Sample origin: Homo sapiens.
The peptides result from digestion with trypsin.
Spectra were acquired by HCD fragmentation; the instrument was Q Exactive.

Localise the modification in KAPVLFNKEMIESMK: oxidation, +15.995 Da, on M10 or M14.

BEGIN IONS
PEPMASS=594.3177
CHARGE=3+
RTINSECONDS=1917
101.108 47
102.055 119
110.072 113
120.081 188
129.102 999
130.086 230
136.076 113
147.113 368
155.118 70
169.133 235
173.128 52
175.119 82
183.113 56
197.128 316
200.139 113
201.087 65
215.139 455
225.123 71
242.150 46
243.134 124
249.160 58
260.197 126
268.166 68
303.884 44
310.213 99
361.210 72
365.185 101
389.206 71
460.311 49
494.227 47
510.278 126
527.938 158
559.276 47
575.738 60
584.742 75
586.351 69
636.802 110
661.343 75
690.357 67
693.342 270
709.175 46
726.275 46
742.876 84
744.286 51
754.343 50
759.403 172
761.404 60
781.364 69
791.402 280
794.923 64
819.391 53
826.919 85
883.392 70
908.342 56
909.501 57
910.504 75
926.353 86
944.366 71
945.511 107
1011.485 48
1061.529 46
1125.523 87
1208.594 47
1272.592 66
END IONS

Putting the modification on M10 matches y3 at 365.185 and y4 at 494.227; putting it on M14 does not. The peptide is KAPVLFNKEM(+15.99)IESMK; the site is M10.

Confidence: 0.99
Assignments: 101.108 (a1), 102.055 (immonium E), 120.081 (immonium F), 129.102 (y1-H2O), 130.086 (y1-NH3), 147.113 (y1), 183.113 (b2-NH3), 200.139 (b2), 268.166 (internal-APV), 310.213 (internal-PVL), 365.185 (y3), 494.227 (y4), 527.938 (y13(3+)), 636.802 (y10(2+)), 661.343 (y11-CH4SO(2+)), 693.342 (y11(2+)), 742.876 (y12(2+)), 754.343 (y6), 759.403 (y13-CH4SO(2+)), 791.402 (y13(2+)), 794.923 (y14-CH4SO(2+)), 819.391 (y7-CH4SO), 826.919 (y14(2+)), 883.392 (y7), 1011.485 (y8), 1061.529 (y9-CH4SO), 1125.523 (y9), 1208.594 (y10-CH4SO), 1272.592 (y10)